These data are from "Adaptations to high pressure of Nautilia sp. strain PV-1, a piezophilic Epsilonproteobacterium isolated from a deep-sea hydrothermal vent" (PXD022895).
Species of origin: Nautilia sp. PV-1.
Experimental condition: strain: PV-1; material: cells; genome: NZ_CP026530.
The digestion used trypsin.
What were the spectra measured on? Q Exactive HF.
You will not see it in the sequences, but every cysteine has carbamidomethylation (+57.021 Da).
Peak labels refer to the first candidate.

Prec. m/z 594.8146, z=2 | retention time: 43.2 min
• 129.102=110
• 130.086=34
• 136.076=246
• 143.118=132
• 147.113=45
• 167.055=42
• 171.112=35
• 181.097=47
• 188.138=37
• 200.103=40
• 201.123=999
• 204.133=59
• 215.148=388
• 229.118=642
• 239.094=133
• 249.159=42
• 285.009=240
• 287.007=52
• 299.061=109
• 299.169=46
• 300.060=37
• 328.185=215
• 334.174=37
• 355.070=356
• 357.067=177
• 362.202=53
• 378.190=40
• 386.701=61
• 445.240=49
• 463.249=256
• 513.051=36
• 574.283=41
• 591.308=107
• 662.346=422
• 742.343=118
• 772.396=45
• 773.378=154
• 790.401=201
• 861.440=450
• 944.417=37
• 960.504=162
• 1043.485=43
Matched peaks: {"y1+ +K": 147.11, "y2+ +G": 204.13, "y4+ +GT": 362.20, "y5+ +T": 463.25, "y6+ +Q": 591.31, "y7+ +A": 662.35, "y8+ +Q": 790.40, "y9+ +A": 861.44, "y10+ +V": 960.50, "b2+ +DI": 229.12, "b3+ +V": 328.19, "y1-H2O+": 129.10, "y1-NH3+": 130.09, "y5-H2O+": 445.24, "y6-NH3+": 574.28, "y8-H2O+": 772.40, "y8-NH3+": 773.38, "y8-H2O++": 386.70, "a2+": 201.12, "internal-VA-CO": 143.12, "internal-VA": 171.11, "internal-AQ": 200.10, "internal-VAQ": 299.17}
Ranked matches:
* DIVAQAQTGTGK	99%
Modifications: none | Chemical formula: C49H85N15O19 | Calculated mass: 1187.6146 Da | Precursor mass error: +0.0 ppm | Explained intensity: 66% | Backbone bonds with an ion: 9 of 11 | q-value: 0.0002 | Protein match: ATP-dependent RNA helicase DeaD (NAMH_1555, B9L6F6) | Position in protein: 40-51 | Measured neutral mass: 1187.615 Da